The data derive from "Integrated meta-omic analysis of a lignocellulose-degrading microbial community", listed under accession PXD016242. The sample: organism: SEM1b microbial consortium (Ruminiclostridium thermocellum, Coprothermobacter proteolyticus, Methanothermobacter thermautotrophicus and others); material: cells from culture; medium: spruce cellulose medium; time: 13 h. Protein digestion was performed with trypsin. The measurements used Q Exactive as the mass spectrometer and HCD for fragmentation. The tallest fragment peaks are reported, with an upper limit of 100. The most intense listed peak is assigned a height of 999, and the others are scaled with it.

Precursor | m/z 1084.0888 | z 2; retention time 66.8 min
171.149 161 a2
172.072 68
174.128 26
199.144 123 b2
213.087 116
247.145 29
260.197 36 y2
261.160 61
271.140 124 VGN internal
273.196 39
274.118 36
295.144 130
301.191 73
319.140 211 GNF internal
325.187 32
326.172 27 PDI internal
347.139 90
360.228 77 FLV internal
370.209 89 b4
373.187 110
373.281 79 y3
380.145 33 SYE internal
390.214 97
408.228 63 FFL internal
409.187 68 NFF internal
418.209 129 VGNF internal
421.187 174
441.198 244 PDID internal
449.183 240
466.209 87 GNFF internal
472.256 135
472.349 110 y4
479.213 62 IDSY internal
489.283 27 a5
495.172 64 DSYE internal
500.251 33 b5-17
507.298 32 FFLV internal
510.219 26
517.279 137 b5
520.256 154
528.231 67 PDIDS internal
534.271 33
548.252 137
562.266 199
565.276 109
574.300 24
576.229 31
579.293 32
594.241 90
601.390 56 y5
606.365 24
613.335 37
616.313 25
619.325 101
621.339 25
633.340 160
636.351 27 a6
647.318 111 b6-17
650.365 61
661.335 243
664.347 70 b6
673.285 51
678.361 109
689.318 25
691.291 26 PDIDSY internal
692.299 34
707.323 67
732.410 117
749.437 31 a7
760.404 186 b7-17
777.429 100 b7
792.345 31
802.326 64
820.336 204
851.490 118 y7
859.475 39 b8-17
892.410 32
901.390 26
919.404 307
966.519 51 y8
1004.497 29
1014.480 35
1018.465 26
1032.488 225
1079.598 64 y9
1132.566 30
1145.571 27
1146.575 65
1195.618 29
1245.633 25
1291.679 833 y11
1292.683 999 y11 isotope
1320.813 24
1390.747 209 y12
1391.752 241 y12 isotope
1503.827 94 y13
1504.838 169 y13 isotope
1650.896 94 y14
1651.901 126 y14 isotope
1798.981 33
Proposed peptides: {"VVGNFFLVPDIDSYEVLLK": "99%"}
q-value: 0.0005; Protein match: CheC, inhibitor of MCP methylation (Cthe_0492, A3DCQ1); Taxon: Acetivibrio thermocellus; Order not shown by the fragments: G3-N4, P9-D10, S13-Y14, L18-K19